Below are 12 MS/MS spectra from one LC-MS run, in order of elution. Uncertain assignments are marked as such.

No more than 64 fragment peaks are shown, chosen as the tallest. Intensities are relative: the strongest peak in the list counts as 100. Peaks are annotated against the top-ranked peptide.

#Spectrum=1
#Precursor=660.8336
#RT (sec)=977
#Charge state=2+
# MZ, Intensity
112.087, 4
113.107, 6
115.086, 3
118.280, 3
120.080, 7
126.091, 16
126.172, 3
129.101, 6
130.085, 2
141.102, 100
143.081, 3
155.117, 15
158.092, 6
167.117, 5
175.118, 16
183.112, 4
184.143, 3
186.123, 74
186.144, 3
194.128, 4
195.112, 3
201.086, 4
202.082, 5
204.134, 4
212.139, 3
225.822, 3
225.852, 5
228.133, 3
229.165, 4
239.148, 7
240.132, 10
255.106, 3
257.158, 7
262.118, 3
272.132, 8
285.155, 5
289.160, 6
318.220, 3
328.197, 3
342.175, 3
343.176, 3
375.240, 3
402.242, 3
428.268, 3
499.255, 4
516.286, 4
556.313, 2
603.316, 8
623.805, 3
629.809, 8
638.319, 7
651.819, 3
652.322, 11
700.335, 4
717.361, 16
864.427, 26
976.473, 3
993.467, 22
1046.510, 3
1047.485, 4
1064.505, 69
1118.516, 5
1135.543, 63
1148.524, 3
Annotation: [(112.087, "immonium R-NH3"), (115.086, "AA-CO internal"), (120.080, "immonium F"), (143.081, "AA internal"), (158.092, "y1-NH3"), (175.118, "y1"), (186.123, "b1"), (201.086, "AE internal"), (202.082, "NS internal"), (228.133, "NL internal"), (229.165, "a2"), (239.148, "b2-H2O"), (240.132, "b2-NH3"), (257.158, "b2"), (262.118, "FN internal"), (272.132, "y2-NH3"), (289.160, "y2"), (328.197, "b3"), (342.175, "NLN internal"), (402.242, "y3"), (499.255, "y4-NH3"), (516.286, "y4"), (603.316, "y5"), (652.322, "precursor-NH3^2"), (700.335, "b6-H2O"), (717.361, "y6"), (864.427, "y7"), (993.467, "y8"), (1047.485, "y9-NH3"), (1064.505, "y9"), (1118.516, "y10-NH3"), (1135.543, "y10")]
Peptide call: [Carbamidomethyl]-KAAEFNSNLNR, moderate, 75%; alternatively K[Carbamidomethyl]AAEFNSNLNR, very weak, 15%
Localization is not certain.
Protein: PHD finger protein 10 (PHF10, Q8WUB8); Observed mass: 1319.653 Da

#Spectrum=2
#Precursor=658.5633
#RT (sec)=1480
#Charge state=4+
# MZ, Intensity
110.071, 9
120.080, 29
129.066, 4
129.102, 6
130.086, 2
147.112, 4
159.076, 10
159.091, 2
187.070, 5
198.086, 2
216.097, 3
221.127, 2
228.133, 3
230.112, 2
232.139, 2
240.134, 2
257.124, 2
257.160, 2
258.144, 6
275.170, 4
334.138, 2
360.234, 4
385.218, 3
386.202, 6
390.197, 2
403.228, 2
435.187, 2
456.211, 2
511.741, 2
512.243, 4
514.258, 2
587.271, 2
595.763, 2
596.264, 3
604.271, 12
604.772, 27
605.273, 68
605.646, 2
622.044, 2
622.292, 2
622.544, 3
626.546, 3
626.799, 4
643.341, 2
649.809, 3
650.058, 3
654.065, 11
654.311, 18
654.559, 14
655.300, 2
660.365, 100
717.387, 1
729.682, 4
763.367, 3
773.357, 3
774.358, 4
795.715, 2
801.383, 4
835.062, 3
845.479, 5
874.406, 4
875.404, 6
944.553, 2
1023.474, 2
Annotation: [(110.071, "immonium H"), (129.066, "b2"), (129.102, "y1-H2O"), (130.086, "y1-NH3"), (147.112, "y1"), (159.091, "y4^3"), (230.112, "b3"), (360.234, "y3"), (626.546, "y23^4"), (626.799, "y23^4+i"), (654.065, "precursor-H2O^4"), (654.311, "precursor-NH3^4"), (654.559, "precursor-NH3^4+i"), (729.682, "y20^3"), (763.367, "y21^3"), (801.383, "y22^3"), (835.062, "y23^3"), (845.479, "y8"), (944.553, "y9")]
Peptide call: GATNTSNGDTKENEMHVGSLLN[Deamidated]GRK, strong, 85%
Error: -4.3 ppm; Protein: AT-rich interactive domain-containing protein 2 (ARID2, Q68CP9); Observed mass: 2630.224 Da

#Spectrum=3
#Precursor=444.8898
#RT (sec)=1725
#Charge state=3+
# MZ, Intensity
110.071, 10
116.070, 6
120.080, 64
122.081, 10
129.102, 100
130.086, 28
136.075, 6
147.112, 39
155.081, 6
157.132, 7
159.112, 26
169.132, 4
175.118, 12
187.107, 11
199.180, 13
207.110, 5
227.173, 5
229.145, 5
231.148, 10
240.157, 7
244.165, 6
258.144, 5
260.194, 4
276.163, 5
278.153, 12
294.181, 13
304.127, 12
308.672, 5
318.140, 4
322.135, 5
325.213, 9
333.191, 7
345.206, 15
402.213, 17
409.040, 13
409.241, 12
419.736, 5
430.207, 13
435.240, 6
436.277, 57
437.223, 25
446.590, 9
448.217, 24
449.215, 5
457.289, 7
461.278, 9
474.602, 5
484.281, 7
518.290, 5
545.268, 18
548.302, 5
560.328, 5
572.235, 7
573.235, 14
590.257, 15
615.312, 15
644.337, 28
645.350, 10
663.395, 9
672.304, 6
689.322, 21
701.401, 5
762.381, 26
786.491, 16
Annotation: [(120.080, "immonium F"), (129.102, "y1-H2O"), (130.086, "y1-NH3"), (147.112, "y1"), (278.153, "y2"), (333.191, "b3"), (430.207, "b4-H2O"), (448.217, "b4"), (545.268, "b5"), (573.235, "y5-NH3"), (590.257, "y5"), (644.337, "b6"), (672.304, "y6-NH3"), (689.322, "y6")]
Peptide call: KFGDPVVQSD[Dehydrated]MK, weak, 50%; alternatively KFGDPVVQS[Dehydrated]DMK, very weak, 35%
Localization is not certain.
Protein: Heat shock 70 kDa protein 1A (HSPA1A, P0DMV8); Observed mass: 1331.648 Da

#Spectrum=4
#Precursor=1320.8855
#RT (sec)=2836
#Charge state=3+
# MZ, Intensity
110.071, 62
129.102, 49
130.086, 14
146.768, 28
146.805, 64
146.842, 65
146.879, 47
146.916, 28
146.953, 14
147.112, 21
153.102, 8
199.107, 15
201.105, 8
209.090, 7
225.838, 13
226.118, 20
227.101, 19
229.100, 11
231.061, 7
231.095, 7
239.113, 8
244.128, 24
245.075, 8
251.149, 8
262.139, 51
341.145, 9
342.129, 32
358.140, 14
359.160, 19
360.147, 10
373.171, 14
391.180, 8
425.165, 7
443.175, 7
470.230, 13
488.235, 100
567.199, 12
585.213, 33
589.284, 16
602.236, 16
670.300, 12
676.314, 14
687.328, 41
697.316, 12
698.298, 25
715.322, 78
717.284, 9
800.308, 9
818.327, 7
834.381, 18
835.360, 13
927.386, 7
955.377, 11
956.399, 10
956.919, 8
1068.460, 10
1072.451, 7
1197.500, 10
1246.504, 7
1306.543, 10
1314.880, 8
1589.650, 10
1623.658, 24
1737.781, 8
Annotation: [(110.071, "immonium H"), (129.102, "y1-H2O"), (130.086, "y1-NH3"), (147.112, "y1"), (199.107, "TP internal"), (201.105, "PM-CO internal"), (226.118, "b2-H2O"), (227.101, "b2-NH3"), (229.100, "PM internal"), (231.061, "DD internal"), (231.095, "ET internal"), (239.113, "TH internal"), (244.128, "b2"), (245.075, "DE internal"), (251.149, "HL internal"), (262.139, "y2"), (341.145, "b3-H2O"), (342.129, "b3-NH3"), (358.140, "PME internal"), (359.160, "b3"), (373.171, "y3-H2O"), (391.180, "y3"), (443.175, "TPED internal"), (470.230, "y4-H2O"), (488.235, "y4"), (585.213, "b5-NH3"), (589.284, "y5"), (602.236, "b5"), (676.314, "y6"), (687.328, "a6"), (697.316, "b6-H2O"), (698.298, "b6-NH3"), (715.322, "b6"), (834.381, "y8"), (835.360, "b14^2"), (956.399, "b16^2"), (1072.451, "b9"), (1246.504, "y12"), (1314.880, "precursor-H2O^3"), (1589.650, "y15"), (1623.658, "y29^2")]
Peptide call: KDDENIPMETEETHLEETTESQQN[Ammonia-loss]GEEGTSTPEDK, very weak, 30%
Observed mass: 3959.635 Da

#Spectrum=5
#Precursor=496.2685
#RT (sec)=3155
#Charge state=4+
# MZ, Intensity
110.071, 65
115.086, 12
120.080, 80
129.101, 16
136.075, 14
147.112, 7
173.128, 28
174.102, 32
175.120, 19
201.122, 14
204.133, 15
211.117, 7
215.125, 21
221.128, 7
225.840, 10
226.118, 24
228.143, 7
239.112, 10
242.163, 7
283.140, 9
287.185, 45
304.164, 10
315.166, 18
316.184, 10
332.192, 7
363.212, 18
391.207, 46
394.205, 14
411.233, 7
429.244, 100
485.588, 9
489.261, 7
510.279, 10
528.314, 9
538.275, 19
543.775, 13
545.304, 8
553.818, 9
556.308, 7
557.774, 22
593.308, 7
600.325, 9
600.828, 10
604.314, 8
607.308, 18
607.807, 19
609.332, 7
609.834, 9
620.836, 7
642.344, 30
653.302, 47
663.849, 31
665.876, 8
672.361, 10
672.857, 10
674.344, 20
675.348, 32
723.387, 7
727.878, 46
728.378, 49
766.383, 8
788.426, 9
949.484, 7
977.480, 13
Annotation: [(110.071, "immonium H"), (120.080, "immonium F"), (129.101, "y1-H2O"), (136.075, "immonium Y"), (147.112, "y1"), (204.133, "y2"), (211.117, "b2-NH3"), (215.125, "y4^2"), (226.118, "PQ internal"), (228.143, "b2"), (283.140, "PQG internal"), (315.166, "y3-NH3"), (332.192, "y3"), (363.212, "a3"), (391.207, "b3"), (411.233, "y4-H2O"), (429.244, "y4"), (485.588, "b12^3"), (510.279, "a4"), (528.314, "y5"), (538.275, "b4"), (557.774, "b9^2"), (600.325, "y11-NH3^2"), (600.828, "y11-NH3^2+i"), (607.308, "b10^2"), (607.807, "b10^2+i"), (653.302, "b5"), (663.849, "b11^2"), (727.878, "b12^2"), (728.378, "b12^2+i"), (766.383, "b6"), (949.484, "a8"), (977.480, "b8")]
Peptide call: RAYFDLQT[Dehydrated]HVIQVPQGK, moderate, 75%
Observed mass: 1981.045 Da

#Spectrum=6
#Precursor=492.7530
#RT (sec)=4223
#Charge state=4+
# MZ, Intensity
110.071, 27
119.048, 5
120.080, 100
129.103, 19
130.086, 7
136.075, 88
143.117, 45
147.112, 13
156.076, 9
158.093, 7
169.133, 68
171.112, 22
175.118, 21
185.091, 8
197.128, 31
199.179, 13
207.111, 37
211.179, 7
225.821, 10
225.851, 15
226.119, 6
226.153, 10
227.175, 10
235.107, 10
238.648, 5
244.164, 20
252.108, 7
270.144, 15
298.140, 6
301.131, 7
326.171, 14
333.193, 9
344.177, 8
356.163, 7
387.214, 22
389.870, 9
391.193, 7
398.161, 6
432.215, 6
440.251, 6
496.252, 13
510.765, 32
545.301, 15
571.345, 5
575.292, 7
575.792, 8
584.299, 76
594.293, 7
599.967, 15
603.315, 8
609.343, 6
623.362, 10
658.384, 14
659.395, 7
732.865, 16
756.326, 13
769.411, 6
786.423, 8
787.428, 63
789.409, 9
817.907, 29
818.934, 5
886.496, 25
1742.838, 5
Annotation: [(110.071, "immonium H"), (120.080, "immonium F"), (129.103, "y1-H2O"), (130.086, "y1-NH3"), (136.075, "immonium Y"), (143.117, "a2"), (147.112, "y1"), (171.112, "b2"), (207.111, "AY-CO internal"), (226.153, "y2-H2O"), (235.107, "AY internal"), (244.164, "y2"), (252.108, "HN internal"), (298.140, "ID[Dehydrated]S internal"), (301.131, "YH internal"), (389.870, "y9^3"), (391.193, "b4"), (510.765, "y8^2"), (575.292, "y9-H2O^2"), (575.792, "y9-NH3^2"), (584.299, "y9^2"), (599.967, "y15^3"), (623.362, "y5"), (732.865, "y12^2"), (786.423, "y6"), (789.409, "y13^2")]
Peptide call: VAYGID[Dehydrated]SLFSFYHNKPK, weak, 50%; alternatively VAYGIDS[Dehydrated]LFSFYHNKPK, very weak, 35%
Localization is not certain.
Protein: Actin-related protein 5 (ACTR5, Q9H9F9); Observed mass: 1966.983 Da

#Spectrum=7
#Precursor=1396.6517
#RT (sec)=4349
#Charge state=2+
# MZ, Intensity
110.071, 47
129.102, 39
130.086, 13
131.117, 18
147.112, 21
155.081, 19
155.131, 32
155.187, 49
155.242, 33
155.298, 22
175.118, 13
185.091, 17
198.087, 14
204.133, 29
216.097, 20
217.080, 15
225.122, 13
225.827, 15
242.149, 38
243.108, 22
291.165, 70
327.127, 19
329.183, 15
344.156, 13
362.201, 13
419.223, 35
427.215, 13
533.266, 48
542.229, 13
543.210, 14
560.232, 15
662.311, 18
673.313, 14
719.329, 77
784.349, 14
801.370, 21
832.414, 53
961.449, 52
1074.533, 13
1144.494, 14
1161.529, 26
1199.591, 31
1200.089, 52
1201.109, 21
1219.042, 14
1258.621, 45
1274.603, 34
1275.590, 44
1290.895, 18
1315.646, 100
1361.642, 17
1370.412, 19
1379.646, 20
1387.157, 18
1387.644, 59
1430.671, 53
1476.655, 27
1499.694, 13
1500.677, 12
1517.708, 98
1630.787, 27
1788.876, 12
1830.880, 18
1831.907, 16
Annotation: [(129.102, "y1-H2O"), (130.086, "y1-NH3"), (147.112, "y1"), (155.081, "GP internal"), (185.091, "PS internal"), (198.087, "QS-H2O internal"), (204.133, "y2"), (216.097, "QS internal"), (217.080, "SE internal"), (225.122, "b2-NH3"), (242.149, "b2"), (243.108, "NQ internal"), (291.165, "y3"), (329.183, "b3"), (344.156, "TNQ internal"), (362.201, "y4"), (419.223, "y5"), (427.215, "PSLE internal"), (533.266, "y6"), (662.311, "y7"), (673.313, "b6"), (719.329, "y8"), (784.349, "b7-NH3"), (801.370, "b7"), (832.414, "y9"), (961.449, "y10"), (1074.533, "y11"), (1144.494, "b10-NH3"), (1161.529, "b10"), (1258.621, "y13"), (1274.603, "b11"), (1275.590, "y25^2"), (1315.646, "y14"), (1361.642, "b12"), (1387.157, "precursor-H2O^2"), (1387.644, "precursor-NH3^2"), (1430.671, "y15"), (1476.655, "b13"), (1499.694, "y16-H2O"), (1500.677, "y16-NH3"), (1517.708, "y16"), (1630.787, "y17")]
Peptide call: IQSETNQC[Carbamidomethyl]SLISN[Deamidated]GPSLELGENGASGK as its M+1 isotope, strong, 90%
Protein: AT-rich interactive domain-containing protein 2 (ARID2, Q68CP9); Observed mass: 2791.289 Da (M+1 peak)

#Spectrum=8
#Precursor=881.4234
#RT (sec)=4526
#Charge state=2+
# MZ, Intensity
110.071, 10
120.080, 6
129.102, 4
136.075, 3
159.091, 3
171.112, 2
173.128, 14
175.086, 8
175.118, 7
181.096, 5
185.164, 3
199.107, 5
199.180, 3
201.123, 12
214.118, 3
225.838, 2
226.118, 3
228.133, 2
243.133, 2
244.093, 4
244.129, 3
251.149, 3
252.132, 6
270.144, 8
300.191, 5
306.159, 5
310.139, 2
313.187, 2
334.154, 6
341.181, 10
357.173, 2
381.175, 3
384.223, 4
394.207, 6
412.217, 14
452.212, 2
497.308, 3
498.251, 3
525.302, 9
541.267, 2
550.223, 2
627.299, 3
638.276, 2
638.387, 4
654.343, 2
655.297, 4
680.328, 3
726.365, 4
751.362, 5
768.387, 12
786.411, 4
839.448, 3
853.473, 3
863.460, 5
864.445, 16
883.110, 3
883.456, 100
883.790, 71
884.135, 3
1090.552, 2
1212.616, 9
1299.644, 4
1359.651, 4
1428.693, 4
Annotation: [(120.080, "immonium F"), (159.091, "immonium W"), (175.118, "y1"), (306.159, "a2"), (334.154, "b2"), (550.223, "b4"), (786.411, "y7"), (1212.616, "y11"), (1299.644, "y12"), (1428.693, "y13")]
Peptide call: FWESPETVSQLD[Dehydrated]SVR, very weak, 15%; alternatively FWESPETVSQLDS[Dehydrated]VR, very weak, 10%; alternatively FWESPETVS[Dehydrated]QLDSVR, very weak, 10%
Localization is not certain.
Observed mass: 1760.832 Da

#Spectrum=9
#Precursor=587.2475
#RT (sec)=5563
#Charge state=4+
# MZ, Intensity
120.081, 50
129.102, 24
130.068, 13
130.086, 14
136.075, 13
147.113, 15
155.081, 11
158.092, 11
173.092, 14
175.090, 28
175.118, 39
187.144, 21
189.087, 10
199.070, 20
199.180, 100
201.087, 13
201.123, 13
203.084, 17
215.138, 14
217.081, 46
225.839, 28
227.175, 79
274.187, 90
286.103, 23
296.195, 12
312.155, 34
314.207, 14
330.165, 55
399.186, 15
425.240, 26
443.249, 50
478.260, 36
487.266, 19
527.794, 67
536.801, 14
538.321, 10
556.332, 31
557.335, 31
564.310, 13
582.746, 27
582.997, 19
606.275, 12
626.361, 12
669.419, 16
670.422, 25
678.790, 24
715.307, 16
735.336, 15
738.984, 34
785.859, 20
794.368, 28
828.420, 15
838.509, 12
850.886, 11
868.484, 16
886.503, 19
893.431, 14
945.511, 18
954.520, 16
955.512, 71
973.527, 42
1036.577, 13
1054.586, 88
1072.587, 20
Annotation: [(129.102, "y1-H2O"), (130.068, "y2-NH3^2"), (130.086, "y1-NH3"), (147.113, "y1"), (175.090, "a2"), (203.084, "b2"), (582.746, "precursor-H2O^4"), (582.997, "precursor-NH3^4"), (678.790, "y12^2"), (735.336, "y13^2"), (785.859, "y14^2")]
Peptide call: MAEDEAETIGNLIEEC[Carbamidomethyl]GGLEK and a calcium ion in place of two protons (+37.947 Da), position not fixed by the fragments, weak, 40%
Observed mass: 2344.961 Da

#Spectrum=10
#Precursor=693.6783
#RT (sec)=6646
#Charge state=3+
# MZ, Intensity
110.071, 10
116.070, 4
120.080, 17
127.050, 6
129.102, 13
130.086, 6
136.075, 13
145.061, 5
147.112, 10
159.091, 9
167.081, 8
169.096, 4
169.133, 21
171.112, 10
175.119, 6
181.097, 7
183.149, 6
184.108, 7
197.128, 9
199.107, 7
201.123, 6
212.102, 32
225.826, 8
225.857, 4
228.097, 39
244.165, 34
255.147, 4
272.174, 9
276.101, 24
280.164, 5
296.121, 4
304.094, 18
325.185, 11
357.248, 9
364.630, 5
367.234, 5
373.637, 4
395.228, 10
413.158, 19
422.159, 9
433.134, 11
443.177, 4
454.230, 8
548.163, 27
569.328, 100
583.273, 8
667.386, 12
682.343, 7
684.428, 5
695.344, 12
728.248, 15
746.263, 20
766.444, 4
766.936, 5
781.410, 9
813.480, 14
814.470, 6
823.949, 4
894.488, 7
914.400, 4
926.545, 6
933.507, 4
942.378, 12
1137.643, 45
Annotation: [(129.102, "y1-H2O"), (130.086, "y1-NH3"), (145.061, "a1"), (147.112, "y1"), (169.133, "PV-CO internal"), (171.112, "PT-CO internal"), (181.097, "PT-H2O internal"), (184.108, "PN-CO internal"), (197.128, "PV internal"), (199.107, "PT internal"), (212.102, "PN internal"), (244.165, "y2"), (276.101, "a2"), (304.094, "b2"), (325.185, "PNI internal"), (357.248, "y3"), (395.228, "PTPV internal"), (433.134, "b3"), (443.177, "EDPT internal"), (454.230, "PNIE internal"), (548.163, "b4"), (569.328, "y10^2"), (583.273, "PNIEE internal"), (667.386, "y12^2"), (684.428, "y6"), (728.248, "b6-H2O"), (746.263, "b6"), (766.444, "y14^2"), (813.480, "y7"), (823.949, "y15^2"), (926.545, "y8"), (942.378, "b8"), (1137.643, "y10")]
Peptide call: [Carbamidomethyl]-DMEDPTPVPNIEEVVLPK, weak, 60%; alternatively DM[Carbamidomethyl]EDPTPVPNIEEVVLPK, very weak, 5%; alternatively D[Carbamidomethyl]MEDPTPVPNIEEVVLPK, very weak, 5%
Localization is not certain.
Observed mass: 2078.013 Da

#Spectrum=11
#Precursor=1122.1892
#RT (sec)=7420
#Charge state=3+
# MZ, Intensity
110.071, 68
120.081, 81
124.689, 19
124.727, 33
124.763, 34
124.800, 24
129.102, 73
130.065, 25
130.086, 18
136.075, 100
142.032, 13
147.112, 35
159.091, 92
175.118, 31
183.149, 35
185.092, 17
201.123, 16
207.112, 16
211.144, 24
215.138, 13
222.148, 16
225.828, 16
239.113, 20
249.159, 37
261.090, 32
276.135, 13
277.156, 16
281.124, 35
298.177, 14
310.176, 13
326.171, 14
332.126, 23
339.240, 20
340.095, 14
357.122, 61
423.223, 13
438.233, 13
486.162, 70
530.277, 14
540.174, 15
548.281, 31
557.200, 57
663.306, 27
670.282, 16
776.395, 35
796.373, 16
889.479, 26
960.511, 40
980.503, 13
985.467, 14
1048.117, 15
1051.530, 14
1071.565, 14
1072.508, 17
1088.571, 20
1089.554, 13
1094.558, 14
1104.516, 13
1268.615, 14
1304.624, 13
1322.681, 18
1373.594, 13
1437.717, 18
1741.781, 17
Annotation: [(110.071, "immonium H"), (120.081, "immonium F"), (129.102, "y1-H2O"), (130.086, "y1-NH3"), (136.075, "immonium Y"), (147.112, "y1"), (159.091, "immonium W"), (183.149, "PL-CO internal"), (185.092, "SP internal"), (201.123, "IS internal"), (211.144, "PL internal"), (239.113, "HT internal"), (261.090, "ME internal"), (276.135, "FQ internal"), (298.177, "ISP internal"), (310.176, "y2"), (332.126, "MEA internal"), (339.240, "PLK internal"), (357.122, "b3-H2O"), (486.162, "b4-H2O"), (530.277, "y4-H2O"), (548.281, "y4"), (557.200, "b5-H2O"), (663.306, "y5"), (670.282, "b6-H2O"), (776.395, "y6"), (889.479, "y7"), (960.511, "y8"), (985.467, "b9"), (1071.565, "y9-NH3"), (1088.571, "y9"), (1322.681, "y11"), (1437.717, "y12"), (1741.781, "b16")]
Peptide call: ENMEAISPLKN[Ammonia-loss]GMVEDWDSFQAILDHTYK, very weak, 35%
Observed mass: 3363.546 Da

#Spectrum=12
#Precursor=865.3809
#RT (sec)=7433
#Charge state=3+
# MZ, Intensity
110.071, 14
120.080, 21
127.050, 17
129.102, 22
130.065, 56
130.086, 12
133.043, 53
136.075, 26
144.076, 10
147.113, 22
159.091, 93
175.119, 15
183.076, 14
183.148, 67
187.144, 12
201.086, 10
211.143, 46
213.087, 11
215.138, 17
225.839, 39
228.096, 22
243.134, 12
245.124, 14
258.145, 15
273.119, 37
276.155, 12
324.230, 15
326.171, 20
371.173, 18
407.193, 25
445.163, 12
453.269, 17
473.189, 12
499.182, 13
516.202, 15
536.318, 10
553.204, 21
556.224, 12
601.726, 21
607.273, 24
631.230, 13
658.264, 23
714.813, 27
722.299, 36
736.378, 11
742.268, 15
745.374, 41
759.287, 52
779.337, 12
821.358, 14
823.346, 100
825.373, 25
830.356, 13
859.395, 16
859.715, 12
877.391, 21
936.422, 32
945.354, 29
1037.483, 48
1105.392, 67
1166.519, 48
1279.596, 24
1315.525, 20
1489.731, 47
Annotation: [(129.102, "y1-H2O"), (130.086, "y1-NH3"), (133.043, "immonium C(cam)"), (144.076, "a1"), (147.113, "y1"), (159.091, "immonium W"), (183.076, "AE-H2O internal"), (183.148, "PL-CO internal"), (187.144, "TL-CO internal"), (201.086, "AE internal"), (211.143, "PL internal"), (215.138, "TL internal"), (243.134, "LE internal"), (245.124, "a2"), (258.145, "y2-H2O"), (273.119, "b2"), (276.155, "y2"), (371.173, "C[Carbamidomethyl]PL internal"), (407.193, "y3"), (445.163, "b4"), (453.269, "PLLE internal"), (499.182, "b5-NH3"), (516.202, "b5"), (607.273, "y5"), (631.230, "b6"), (722.299, "y6"), (736.378, "y13-H2O^2"), (742.268, "b7-NH3"), (745.374, "y13^2"), (759.287, "b7"), (823.346, "y7"), (859.715, "precursor-NH3^3"), (936.422, "y8"), (945.354, "b8"), (1037.483, "y9"), (1105.392, "b9"), (1166.519, "y10"), (1279.596, "y11"), (1315.525, "b11"), (1489.731, "y13")]
Peptide call: [Carbamidomethyl]-NTGDADQWC[Carbamidomethyl]PLLETLTDAEMEK, very weak, 20%; alternatively NTGD[Carbamidomethyl]ADQWC[Carbamidomethyl]PLLETLTDAEMEK, very weak, 15%
Localization is not certain.
Observed mass: 2593.121 Da

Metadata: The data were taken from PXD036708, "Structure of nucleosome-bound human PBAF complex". Taxon: Homo sapiens. Sample details: strain: Expi293F; material: purified recombinant PBAF complex bound to acetylated nucleosome; treatment: DSS cross-linking with ADP-BeF3. Digestion protease: trypsin. How were the spectra acquired? On Q Exactive, using HCD.